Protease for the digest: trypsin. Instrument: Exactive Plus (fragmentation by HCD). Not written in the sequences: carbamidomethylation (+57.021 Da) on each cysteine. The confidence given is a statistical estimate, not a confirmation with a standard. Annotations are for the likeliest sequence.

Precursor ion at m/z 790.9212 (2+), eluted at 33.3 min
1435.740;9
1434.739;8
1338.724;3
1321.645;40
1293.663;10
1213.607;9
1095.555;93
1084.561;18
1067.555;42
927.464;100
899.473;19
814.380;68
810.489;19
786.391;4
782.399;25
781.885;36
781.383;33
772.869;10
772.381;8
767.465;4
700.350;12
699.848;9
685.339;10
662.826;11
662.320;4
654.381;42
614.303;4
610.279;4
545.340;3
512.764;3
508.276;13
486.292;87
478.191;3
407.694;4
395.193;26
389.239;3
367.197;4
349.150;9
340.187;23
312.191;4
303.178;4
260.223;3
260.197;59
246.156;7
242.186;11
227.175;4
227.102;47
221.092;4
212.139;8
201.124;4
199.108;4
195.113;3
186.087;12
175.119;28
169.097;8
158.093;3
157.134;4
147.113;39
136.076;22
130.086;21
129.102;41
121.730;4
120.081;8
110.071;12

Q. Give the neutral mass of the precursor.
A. 1579.828 Da. Working: subtract the proton mass 1.00728 from the m/z, then multiply by 2.

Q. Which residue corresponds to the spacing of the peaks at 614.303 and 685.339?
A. The gap equals 71.036 and corresponds to alanine (A), which has a residue mass of 71.037.

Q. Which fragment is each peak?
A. 147.113 -> y1, 260.197 -> y2, 389.239 -> y3, 486.292 -> y4, 654.381 -> y6, 767.465 -> y7, 614.303 -> b7, 685.339 -> b8, 814.380 -> b9, 407.694 -> b9++, 927.464 -> b10, 512.764 -> b11++, 1095.555 -> b12, 1321.645 -> b14, 1434.739 -> b15, 129.102 -> y1-H2O, 130.086 -> y1-NH3, 242.186 -> y2-H2O, 899.473 -> a10, 1067.555 -> a12, 158.093 -> internal GQ-CO, 169.097 -> internal PA, 186.087 -> internal GQ, 199.108 -> internal PE-CO, 227.102 -> internal PE, 340.187 -> internal EIP, 395.193 -> internal PAPE, 508.276 -> internal PAPEI, 1435.740 -> b15 M+1

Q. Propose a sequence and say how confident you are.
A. RGSGQGAAEIPAPEIK
Match confidence: very strong

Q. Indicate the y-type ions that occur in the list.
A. y1, y2, y3, y4, y6 and y7.

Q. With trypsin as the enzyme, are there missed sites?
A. Missed cleavage count: 1; located after R1.